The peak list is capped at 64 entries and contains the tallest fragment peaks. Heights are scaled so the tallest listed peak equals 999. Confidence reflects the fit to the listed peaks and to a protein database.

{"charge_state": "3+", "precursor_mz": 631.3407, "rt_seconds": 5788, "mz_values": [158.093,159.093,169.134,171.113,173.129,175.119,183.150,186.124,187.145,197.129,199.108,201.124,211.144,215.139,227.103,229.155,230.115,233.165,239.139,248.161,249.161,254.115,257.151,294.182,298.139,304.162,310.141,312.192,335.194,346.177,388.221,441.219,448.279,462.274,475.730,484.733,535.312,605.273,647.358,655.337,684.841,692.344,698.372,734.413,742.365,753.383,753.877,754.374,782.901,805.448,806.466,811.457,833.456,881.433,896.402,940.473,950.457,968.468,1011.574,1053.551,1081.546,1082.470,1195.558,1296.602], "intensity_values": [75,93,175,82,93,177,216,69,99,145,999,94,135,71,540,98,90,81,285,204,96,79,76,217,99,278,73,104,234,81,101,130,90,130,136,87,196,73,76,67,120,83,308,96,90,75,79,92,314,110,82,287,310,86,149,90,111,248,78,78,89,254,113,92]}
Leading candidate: (+26.02)-AEAMRPAQSILYSLSTK
Estimated probability: 0.75
Measured neutral mass: 1891.000 Da
Labelled peaks:
y3-H2O++	159.093
internal SI-CO	173.129
a2+	199.108
internal SI	201.124
b2+	227.103
y2+	248.161
b3+	298.139
y3+	335.194
b8++	441.219
y4+	448.279
b9-H2O++	475.730
b9++	484.733
y5+	535.312
y6+	698.372
b7+	753.383
y7+	811.457
y15++	833.456
b8+	881.433
a9+	940.473
b9-H2O+	950.457
b9+	968.468
y9+	1011.574
a10+	1053.551
b10+	1081.546

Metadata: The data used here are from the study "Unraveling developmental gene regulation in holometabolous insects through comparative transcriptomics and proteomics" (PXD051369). Sample organism: Bombyx mori. Sample details: material: whole animal; time: egg, freshly laid (white); stage: egg. Proteins were cut into peptides with trypsin. Data were collected with HCD fragmentation on Orbitrap Exploris 480.